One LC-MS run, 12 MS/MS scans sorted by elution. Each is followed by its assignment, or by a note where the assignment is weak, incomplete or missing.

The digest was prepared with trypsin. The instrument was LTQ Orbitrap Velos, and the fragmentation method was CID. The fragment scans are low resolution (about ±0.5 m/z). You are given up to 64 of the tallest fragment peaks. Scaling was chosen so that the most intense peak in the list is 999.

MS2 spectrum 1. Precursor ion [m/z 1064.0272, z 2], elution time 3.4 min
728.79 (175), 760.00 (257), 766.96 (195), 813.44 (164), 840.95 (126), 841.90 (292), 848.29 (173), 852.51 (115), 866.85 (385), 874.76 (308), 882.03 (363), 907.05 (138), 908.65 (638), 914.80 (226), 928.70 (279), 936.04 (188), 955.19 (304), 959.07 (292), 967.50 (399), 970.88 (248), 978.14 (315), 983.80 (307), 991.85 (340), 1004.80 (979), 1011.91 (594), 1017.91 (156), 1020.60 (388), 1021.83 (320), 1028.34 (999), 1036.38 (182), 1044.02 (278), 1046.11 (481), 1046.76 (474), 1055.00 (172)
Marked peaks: none
What it could be: no confident match

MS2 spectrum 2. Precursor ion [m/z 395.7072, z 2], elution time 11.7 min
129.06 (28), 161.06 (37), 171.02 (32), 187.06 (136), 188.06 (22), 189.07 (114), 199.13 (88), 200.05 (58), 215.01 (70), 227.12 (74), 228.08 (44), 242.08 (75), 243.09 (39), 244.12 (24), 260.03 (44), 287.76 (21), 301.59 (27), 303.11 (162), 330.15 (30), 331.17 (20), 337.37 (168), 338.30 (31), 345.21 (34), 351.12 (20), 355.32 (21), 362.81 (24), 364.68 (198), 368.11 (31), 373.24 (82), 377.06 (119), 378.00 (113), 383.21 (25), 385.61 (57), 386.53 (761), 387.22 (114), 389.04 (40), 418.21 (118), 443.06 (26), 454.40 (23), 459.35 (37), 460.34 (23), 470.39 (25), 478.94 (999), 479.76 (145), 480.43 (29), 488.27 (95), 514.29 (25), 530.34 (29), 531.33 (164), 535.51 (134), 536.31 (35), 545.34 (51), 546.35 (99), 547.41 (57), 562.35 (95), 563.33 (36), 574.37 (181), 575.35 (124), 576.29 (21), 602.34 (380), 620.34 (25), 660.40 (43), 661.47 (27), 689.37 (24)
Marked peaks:
- y2 +QR, 303.11
- y3 +D, 418.21
- y4 +L, 531.33
- y5 +A, 602.34
- y6 +S, 689.37
- b2 +TS, 189.07
- b4 +AL, 373.24
- b5 +D, 488.27
- y4-NH3, 514.29
- b2-H2O, 171.02
- b3-H2O, 242.08
- a2, 161.06
- parent-H2O^2, 386.53
What it could be:
- TSALDQR: probable
Formula: C31H55N11O13
Calculated mass: 789.3981 Da
Order not shown by the fragments: Q6-R7

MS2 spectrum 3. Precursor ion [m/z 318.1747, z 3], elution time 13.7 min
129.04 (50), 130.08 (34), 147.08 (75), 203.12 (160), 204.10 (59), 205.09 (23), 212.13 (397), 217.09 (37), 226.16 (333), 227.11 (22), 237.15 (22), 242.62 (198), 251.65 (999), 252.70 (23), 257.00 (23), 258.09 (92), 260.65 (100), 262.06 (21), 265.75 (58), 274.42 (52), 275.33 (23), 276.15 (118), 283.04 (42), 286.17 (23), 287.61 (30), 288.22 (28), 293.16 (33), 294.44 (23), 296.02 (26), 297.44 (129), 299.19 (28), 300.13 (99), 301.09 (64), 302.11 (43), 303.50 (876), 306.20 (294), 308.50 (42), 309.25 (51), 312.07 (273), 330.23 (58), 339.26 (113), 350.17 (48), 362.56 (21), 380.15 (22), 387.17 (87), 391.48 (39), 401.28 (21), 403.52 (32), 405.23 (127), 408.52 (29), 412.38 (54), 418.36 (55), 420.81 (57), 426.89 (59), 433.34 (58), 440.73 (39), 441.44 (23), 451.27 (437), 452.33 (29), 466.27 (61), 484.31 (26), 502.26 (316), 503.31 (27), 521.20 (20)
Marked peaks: none
What it could be: no peptide assigned

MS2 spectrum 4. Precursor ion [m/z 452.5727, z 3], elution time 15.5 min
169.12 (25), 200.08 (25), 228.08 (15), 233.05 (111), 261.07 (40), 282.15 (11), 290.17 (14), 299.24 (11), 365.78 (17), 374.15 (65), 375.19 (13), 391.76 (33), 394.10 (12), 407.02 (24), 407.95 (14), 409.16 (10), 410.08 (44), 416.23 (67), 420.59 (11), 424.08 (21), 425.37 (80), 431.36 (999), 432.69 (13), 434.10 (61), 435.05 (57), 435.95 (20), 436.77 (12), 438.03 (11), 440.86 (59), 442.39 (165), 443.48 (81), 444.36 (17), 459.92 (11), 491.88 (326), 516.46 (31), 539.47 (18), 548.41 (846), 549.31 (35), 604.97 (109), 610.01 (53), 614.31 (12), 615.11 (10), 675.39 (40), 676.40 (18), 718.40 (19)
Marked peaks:
- y7^2, 391.76
- y8^2 +T, 442.39
- y9^2 +V, 491.88
- y10^2 +I, 548.41
- y11^2 +I, 604.97
- b2 +M(ox)I, 261.07
- b3 +I, 374.15
- b8^2, 425.37
- b8-H2O^2, 416.23
- a2, 233.05
- b3+i, 375.19
What it could be:
- M(ox)IIVTSSTGM(ox)KR: favoured

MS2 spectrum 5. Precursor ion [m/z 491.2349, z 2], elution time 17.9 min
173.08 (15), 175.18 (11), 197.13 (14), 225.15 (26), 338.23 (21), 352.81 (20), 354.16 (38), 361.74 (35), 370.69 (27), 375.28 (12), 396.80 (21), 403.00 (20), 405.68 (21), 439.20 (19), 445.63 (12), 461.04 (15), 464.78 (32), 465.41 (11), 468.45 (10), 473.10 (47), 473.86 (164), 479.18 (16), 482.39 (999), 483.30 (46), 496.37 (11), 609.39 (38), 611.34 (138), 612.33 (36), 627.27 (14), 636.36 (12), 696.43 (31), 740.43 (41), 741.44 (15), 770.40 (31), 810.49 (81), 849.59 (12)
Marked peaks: none
What it could be: not identified

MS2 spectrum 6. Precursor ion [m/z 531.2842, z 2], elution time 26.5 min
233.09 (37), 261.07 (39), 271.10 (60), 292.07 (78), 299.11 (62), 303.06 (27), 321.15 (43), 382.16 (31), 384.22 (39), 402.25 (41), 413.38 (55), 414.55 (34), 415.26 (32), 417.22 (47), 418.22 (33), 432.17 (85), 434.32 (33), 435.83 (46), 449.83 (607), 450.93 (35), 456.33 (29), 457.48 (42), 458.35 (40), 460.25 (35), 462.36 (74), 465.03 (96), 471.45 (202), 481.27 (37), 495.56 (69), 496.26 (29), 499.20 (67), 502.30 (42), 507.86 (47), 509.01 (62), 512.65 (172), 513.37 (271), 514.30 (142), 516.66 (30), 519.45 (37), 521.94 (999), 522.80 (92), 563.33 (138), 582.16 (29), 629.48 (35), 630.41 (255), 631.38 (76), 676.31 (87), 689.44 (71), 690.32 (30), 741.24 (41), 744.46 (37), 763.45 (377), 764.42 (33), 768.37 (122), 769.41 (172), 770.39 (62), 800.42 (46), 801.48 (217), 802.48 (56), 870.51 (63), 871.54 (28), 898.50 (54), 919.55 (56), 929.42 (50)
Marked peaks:
- y3 +SSK, 321.15
- y4 +I, 434.32
- y6 +PV, 630.41
- y7 +N, 744.46
- y8 +G, 801.48
- y9^2 +P, 449.83
- b2 +YP, 261.07
- b4 +GN, 432.17
- y4-NH3, 417.22
- b4-NH3, 415.26
- a2, 233.09
- parent-H2O^2, 521.94
- y6+i, 631.38
- y8+i, 802.48
What it could be:
- YPGNPVISSK: probable
Formula: C48H76N12O15
Calculated mass: 1060.5553 Da
Order not shown by the fragments: P5-V6, S8-K10

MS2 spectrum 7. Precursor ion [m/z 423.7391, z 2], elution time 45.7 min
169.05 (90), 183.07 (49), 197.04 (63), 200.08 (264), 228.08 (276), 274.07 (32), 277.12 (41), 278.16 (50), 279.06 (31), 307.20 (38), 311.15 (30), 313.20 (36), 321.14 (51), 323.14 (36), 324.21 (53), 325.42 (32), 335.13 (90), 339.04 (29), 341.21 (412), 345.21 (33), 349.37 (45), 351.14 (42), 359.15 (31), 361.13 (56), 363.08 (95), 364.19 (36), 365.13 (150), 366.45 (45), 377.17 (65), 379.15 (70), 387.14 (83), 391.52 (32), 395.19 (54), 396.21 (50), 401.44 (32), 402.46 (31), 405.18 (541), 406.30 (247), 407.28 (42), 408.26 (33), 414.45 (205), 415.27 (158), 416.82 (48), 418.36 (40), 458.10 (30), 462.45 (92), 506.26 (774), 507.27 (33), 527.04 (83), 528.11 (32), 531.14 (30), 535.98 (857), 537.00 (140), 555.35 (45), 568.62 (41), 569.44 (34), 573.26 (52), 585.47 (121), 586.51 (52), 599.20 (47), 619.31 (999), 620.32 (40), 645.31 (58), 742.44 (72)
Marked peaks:
- y4, 506.26
- y5 +I, 619.31
- b2 +NL, 228.08
- b3 +I, 341.21
- b5 +PF, 585.47
- b3-H2O, 323.14
- b3-NH3, 324.21
- a2, 200.08
- a3, 313.20
- y4+i, 507.27
- b5+i, 586.51
- y5+i, 620.32
What it could be:
- NLIPFDK: uncertain

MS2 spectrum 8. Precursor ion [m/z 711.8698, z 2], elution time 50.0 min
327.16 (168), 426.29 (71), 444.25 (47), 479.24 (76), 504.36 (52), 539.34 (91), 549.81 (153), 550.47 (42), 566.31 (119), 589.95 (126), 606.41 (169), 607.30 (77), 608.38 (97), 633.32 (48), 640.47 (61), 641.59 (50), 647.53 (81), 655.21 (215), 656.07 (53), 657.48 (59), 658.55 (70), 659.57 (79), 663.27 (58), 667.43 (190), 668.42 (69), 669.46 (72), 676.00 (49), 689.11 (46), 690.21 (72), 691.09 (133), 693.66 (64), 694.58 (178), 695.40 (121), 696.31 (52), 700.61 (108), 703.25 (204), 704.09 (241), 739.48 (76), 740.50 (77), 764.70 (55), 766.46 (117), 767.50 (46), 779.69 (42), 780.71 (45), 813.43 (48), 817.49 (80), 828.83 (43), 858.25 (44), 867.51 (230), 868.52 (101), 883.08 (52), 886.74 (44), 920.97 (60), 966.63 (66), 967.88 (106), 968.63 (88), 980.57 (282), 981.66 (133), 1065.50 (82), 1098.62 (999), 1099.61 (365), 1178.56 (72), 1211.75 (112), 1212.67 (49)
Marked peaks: none
What it could be: no confident match

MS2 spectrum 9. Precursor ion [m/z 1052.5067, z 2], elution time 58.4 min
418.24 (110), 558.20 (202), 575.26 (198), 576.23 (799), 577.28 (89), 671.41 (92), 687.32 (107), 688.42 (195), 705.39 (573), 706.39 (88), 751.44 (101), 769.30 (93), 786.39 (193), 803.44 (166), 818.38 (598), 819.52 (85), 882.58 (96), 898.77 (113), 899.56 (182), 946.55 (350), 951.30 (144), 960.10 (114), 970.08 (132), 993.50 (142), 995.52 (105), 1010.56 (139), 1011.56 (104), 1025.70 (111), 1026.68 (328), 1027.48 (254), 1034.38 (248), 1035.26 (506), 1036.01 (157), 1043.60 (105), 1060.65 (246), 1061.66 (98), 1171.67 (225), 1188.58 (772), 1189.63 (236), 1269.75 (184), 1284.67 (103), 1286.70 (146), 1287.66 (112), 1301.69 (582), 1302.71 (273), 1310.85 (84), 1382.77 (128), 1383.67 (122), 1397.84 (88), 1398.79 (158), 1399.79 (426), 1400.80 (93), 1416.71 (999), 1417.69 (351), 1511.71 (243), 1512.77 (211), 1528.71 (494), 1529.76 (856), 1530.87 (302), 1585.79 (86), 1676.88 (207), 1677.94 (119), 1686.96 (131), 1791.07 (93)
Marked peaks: none
What it could be: unassigned

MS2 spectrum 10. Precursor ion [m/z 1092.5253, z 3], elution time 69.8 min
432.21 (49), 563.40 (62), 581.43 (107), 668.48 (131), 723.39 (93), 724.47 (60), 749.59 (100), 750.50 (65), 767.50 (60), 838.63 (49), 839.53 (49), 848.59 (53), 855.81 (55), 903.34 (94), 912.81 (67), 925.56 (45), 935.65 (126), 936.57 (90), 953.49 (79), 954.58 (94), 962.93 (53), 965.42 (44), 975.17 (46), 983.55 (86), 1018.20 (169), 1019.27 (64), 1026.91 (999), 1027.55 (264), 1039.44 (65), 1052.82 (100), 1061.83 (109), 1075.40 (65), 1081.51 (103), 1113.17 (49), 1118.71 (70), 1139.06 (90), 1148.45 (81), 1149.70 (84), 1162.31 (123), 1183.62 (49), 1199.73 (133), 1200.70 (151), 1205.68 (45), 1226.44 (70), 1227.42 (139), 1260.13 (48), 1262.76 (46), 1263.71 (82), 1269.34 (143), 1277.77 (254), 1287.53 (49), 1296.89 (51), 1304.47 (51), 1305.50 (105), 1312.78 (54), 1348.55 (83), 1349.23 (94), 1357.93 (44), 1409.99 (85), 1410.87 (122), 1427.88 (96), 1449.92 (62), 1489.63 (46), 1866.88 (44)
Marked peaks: none
What it could be: no reliable match

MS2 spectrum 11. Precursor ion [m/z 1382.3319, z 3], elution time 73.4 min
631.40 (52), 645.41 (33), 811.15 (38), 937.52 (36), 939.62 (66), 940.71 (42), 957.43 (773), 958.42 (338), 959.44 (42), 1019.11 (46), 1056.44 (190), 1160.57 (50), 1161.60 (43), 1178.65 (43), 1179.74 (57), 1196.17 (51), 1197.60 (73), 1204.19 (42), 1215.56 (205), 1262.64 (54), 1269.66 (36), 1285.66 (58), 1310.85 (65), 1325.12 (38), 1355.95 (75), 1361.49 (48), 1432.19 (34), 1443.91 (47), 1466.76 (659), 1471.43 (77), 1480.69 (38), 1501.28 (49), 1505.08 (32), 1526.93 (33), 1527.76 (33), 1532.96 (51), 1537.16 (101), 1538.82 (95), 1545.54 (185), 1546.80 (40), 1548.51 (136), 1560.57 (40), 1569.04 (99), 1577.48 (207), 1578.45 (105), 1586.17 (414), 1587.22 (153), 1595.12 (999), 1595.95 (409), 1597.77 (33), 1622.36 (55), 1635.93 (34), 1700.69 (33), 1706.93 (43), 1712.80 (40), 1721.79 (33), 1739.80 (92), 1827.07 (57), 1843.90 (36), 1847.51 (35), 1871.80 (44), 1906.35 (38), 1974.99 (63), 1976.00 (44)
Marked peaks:
- y6, 631.40
- y9 +PDN, 957.43
- y10 +V, 1056.44
- y15, 1706.93
- y21^2, 1160.57
- y22^2 +S, 1204.19
- b28^2, 1545.54
- b29^2 +V, 1595.12
- b31^2 +PD, 1700.69
- y28-H2O^2, 1538.82
- b16-NH3, 1721.79
- b29-H2O^2, 1586.17
- y9+i, 958.42
What it could be:
- IQYSTDNGATYPNTIVSNLNNTGTYSWLVPDNPSQTAK: uncertain

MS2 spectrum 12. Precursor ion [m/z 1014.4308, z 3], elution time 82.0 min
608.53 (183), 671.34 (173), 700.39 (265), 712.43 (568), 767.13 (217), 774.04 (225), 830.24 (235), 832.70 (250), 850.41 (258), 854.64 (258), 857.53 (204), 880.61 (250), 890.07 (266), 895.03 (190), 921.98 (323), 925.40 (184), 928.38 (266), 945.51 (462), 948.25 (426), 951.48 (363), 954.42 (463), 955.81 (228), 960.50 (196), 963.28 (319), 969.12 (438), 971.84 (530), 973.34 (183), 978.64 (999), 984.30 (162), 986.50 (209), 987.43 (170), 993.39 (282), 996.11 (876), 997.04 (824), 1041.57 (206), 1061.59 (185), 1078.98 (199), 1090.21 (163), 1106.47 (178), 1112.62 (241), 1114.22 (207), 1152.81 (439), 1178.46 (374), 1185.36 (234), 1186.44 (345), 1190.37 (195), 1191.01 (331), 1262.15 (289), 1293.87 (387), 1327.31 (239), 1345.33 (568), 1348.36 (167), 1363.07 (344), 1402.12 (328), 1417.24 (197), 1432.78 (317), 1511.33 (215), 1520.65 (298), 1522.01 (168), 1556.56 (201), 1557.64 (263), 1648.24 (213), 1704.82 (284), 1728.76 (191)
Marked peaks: none
What it could be: unidentified